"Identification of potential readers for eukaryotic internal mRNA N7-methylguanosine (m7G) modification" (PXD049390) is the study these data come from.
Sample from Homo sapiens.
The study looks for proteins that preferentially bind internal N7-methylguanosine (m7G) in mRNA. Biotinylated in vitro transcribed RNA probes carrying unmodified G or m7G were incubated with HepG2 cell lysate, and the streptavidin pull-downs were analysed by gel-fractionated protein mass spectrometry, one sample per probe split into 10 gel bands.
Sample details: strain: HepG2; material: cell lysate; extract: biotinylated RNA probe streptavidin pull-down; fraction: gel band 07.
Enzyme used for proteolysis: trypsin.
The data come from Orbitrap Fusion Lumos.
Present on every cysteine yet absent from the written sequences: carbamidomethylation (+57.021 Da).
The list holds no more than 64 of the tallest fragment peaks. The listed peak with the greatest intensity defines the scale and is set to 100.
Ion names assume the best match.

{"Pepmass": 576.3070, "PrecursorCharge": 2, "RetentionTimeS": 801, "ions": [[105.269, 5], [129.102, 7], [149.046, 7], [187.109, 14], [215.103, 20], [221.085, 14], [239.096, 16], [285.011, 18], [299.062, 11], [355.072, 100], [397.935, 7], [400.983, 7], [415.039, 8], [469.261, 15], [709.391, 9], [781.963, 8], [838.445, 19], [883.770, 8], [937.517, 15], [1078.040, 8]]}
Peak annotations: 187.11 -> a2, 215.10 -> b2, 469.26 -> y7^2, 838.45 -> y6, 937.52 -> y7
First choice: DVVEDYKKR [high, 90%]
Mods: none
Elemental formula: C50H82N14O17
Precursor mass error: +1.0 ppm
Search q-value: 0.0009
Source protein: Keratin, type II cytoskeletal 71 (KRT71, Q3SY84)
Position in protein: 211-219
Protein's organism: Homo sapiens
Neutral mass: 1150.599 Da
Residues the ladder does not order: D1-V2, E4-R9